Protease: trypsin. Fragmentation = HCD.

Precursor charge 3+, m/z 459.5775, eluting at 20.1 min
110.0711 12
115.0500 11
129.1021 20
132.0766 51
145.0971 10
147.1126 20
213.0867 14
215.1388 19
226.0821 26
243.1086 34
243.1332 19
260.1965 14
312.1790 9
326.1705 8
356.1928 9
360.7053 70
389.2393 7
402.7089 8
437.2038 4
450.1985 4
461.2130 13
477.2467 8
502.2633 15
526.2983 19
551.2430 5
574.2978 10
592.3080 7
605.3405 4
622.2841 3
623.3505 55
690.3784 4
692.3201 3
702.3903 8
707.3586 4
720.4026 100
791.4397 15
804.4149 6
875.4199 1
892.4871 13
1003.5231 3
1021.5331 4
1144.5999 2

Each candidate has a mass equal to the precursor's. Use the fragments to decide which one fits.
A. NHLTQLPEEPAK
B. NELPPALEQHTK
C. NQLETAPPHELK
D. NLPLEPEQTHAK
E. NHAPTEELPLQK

Answer: C
b and y ions matched in the spectrum: 1 for A, 1 for B, 13 for C, 1 for D and 1 for E.

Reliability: confident
Ions assigned:
720.4026	y6
360.7053	y6 2+
623.3505	y5
243.1086	b2
226.0821	b2-NH3
129.1021	y1-H2O
147.1126	y1
215.1388	int LE-CO
526.2983	y4
243.1332	int LE
502.2633	y9-H2O 2+
791.4397	y7
260.1965	y2
461.2130	int PPHE
892.4871	y8
110.0711	imm H
574.2978	int PPHEL
356.1928	b3
312.1790	y5 2+
477.2467	int PHEL
702.3903	y6-H2O
389.2393	y3
1021.5331	y9
605.3405	y5-H2O
1003.5231	y9-H2O